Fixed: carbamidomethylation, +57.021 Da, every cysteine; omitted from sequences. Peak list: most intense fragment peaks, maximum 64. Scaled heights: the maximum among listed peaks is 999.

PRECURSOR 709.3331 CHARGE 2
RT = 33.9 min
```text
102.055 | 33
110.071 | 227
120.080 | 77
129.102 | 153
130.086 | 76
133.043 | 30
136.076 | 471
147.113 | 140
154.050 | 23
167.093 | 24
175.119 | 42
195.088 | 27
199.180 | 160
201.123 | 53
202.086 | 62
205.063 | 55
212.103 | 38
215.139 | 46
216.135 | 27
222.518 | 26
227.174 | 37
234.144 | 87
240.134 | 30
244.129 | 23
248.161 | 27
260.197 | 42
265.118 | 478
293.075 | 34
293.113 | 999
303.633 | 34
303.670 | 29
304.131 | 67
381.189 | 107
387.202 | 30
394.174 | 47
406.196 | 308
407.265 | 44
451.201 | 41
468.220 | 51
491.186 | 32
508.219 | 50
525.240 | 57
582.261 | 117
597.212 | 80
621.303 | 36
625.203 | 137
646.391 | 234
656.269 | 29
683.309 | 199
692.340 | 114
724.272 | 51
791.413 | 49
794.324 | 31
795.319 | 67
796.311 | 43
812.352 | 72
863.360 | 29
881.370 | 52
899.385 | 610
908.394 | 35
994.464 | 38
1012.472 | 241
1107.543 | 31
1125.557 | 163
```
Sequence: YELISETGGSHD(-h2o)K
Estimated probability: 0.90
Modified residues: dehydration on D12
Theoretical neutral mass: 1416.6521 Da
Intensity explained: 73%
Cleavages seen: 11 of 12
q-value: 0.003
Stretches of unproven order: Y1-E2
Assignments:
b2 293.113
y9 899.385
a2 265.118
imm(Y) 136.076
b3 406.196
y10 1012.472
imm(H) 110.071
y7 683.309
y11 1125.557
internal LI-CO 199.180
y1-H2O 129.102
y1 147.113
y6 582.261
y3 381.189
y1-NH3 130.086
y8 812.352
y8-NH3 795.319
y5 525.240
internal IS 201.123
y9-H2O 881.370
y4 468.220
y5-NH3 508.219
y10-H2O 994.464
internal LI 227.174
imm(E) 102.055
y11-H2O 1107.543
y2 244.129

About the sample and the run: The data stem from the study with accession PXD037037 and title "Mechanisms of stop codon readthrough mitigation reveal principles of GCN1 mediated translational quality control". Organisms in this study: Caenorhabditis elegans and Homo sapiens. Cleavage enzyme: trypsin. Run on Q Exactive HF, fragmented with HCD.